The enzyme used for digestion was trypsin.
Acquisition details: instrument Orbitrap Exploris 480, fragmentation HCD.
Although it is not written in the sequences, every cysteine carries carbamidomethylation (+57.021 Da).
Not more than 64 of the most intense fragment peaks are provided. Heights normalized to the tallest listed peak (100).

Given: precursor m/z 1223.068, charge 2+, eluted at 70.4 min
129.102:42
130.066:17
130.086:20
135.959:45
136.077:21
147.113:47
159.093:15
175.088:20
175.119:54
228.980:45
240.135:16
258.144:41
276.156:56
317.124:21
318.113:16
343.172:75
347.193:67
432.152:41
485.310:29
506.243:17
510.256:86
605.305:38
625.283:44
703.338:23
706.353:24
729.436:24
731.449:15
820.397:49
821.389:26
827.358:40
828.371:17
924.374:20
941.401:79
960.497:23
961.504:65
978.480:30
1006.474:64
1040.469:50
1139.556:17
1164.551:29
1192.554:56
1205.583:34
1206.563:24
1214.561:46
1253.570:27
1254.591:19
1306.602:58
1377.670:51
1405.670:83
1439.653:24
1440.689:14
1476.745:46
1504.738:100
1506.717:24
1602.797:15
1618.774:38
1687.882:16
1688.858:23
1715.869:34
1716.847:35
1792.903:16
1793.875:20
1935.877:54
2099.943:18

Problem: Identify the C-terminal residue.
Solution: K, that is, lysine.

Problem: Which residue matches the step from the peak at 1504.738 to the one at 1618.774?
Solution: Observed difference: 114.036. Matching residue: asparagine (N). Residue mass: 114.043.

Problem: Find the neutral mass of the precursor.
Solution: Mass (neutral) 2444.121 Da, computed as (m/z − 1.00728) × 2.

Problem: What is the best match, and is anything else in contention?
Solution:
  RADYVTNWWNVVNW[+15.9949]DYAEK	90%

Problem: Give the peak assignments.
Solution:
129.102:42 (y1-H2O+)
130.066:17 (n/a)
130.086:20 (y1-NH3+)
135.959:45 (n/a)
136.077:21 (Y immonium)
147.113:47 (y1+)
159.093:15 (W immonium)
175.088:20 (n/a)
175.119:54 (n/a)
228.980:45 (n/a)
240.135:16 (n/a)
258.144:41 (y2-H2O+)
276.156:56 (y2+)
317.124:21 (int NW[+15.9949])
318.113:16 (n/a)
343.172:75 (b3+)
347.193:67 (y3+)
432.152:41 (int NW[+15.9949]D)
485.310:29 (n/a)
506.243:17 (n/a)
510.256:86 (y4+)
605.305:38 (b5+)
625.283:44 (y5+)
703.338:23 (b11++)
706.353:24 (b6+)
729.436:24 (n/a)
731.449:15 (n/a)
820.397:49 (b7+)
821.389:26 (n/a)
827.358:40 (y6+)
828.371:17 (n/a)
924.374:20 (y7-NH3+)
941.401:79 (y7+)
960.497:23 (n/a)
961.504:65 (n/a)
978.480:30 (a8+)
1006.474:64 (b8+)
1040.469:50 (y8+)
1139.556:17 (n/a)
1164.551:29 (n/a)
1192.554:56 (b9+)
1205.583:34 (n/a)
1206.563:24 (n/a)
1214.561:46 (parent-NH3++)
1253.570:27 (y10+)
1254.591:19 (n/a)
1306.602:58 (b10+)
1377.670:51 (a11+)
1405.670:83 (b11+)
1439.653:24 (y11+)
1440.689:14 (n/a)
1476.745:46 (a12+)
1504.738:100 (b12+)
1506.717:24 (n/a)
1602.797:15 (n/a)
1618.774:38 (b13+)
1687.882:16 (n/a)
1688.858:23 (n/a)
1715.869:34 (n/a)
1716.847:35 (n/a)
1792.903:16 (n/a)
1793.875:20 (n/a)
1935.877:54 (b15+)
2099.943:18 (n/a)